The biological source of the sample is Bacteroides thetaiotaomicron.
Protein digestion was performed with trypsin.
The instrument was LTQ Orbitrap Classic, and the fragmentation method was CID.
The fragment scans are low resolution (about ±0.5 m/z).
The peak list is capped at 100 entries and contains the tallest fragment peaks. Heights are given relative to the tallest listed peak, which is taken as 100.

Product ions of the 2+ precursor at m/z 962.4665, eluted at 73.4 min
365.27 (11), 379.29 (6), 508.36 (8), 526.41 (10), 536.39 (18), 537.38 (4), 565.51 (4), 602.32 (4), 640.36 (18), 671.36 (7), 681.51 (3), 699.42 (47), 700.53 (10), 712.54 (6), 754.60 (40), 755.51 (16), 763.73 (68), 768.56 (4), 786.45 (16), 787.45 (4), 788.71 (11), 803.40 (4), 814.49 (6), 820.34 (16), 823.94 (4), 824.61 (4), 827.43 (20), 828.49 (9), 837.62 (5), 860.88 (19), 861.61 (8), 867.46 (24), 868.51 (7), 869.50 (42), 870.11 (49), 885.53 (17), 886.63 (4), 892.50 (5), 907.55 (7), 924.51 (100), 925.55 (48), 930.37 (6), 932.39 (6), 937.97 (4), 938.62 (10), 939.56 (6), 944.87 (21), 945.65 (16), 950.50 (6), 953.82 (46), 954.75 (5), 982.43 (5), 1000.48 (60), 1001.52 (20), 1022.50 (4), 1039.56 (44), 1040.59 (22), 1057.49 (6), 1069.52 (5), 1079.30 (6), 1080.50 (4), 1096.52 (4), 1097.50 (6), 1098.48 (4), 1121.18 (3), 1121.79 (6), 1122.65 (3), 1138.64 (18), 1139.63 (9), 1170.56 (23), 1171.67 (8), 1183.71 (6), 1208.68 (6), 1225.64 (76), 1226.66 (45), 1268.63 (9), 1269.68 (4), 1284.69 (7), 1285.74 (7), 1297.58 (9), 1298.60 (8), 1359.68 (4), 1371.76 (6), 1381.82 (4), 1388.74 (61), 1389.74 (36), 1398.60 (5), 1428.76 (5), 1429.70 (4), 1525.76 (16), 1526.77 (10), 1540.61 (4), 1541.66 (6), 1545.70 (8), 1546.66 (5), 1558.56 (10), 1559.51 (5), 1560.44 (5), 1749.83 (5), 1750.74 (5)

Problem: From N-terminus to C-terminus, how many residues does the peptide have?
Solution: 17 residues long.

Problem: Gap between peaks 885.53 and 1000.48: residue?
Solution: The separation is 114.95, consistent with aspartate (D) at residue mass 115.03.

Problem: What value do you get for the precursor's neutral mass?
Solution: First m/z − 1.00728, then × 2: 1922.918 Da.

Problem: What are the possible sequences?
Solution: ADVLHYSVDGLNNFGFR, 0.99

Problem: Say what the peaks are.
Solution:
379.29	y3
526.41	y4
640.36	y5
924.51	y8
1039.56	y9
1138.64	y10
1225.64	y11
1388.74	y12
1525.76	y13
763.73	y13++
869.50	y15++
536.39	b5
699.42	b6
786.45	b7
885.53	b8
1000.48	b9
1057.49	b10
1170.56	b11
1284.69	b12
1398.60	b13
1545.70	b14
1749.83	b16
907.55	y8-NH3
1022.50	y9-NH3
1208.68	y11-NH3
1371.76	y12-NH3
681.51	b6-H2O
768.56	b7-H2O
982.43	b9-H2O
671.36	a6
754.60	y6 or y13-H2O++
867.46	y7 or b8-H2O
953.82	precursor-H2O++
537.38	b5 13C
700.53	b6 13C
787.45	b7 13C
886.63	b8 13C
925.55	y8 13C
1001.52	b9 13C
1040.59	y9 13C
1139.63	y10 13C
1171.67	b11 13C
1226.66	y11 13C
1389.74	y12 13C
1526.77	y13 13C
1546.66	b14 13C
1750.74	b16 13C

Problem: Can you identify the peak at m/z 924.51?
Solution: The peak at m/z 924.51 belongs to y8, i.e. the last 8 residues (GLNNFGFR), charge 1+.

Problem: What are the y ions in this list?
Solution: y3, y4, y5, y8, y9, y10, y11, y12, y13 and y15.

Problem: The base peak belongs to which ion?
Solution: The peak at m/z 924.51 is assigned to y8, which represents the last 8 residues (GLNNFGFR), charge 1+.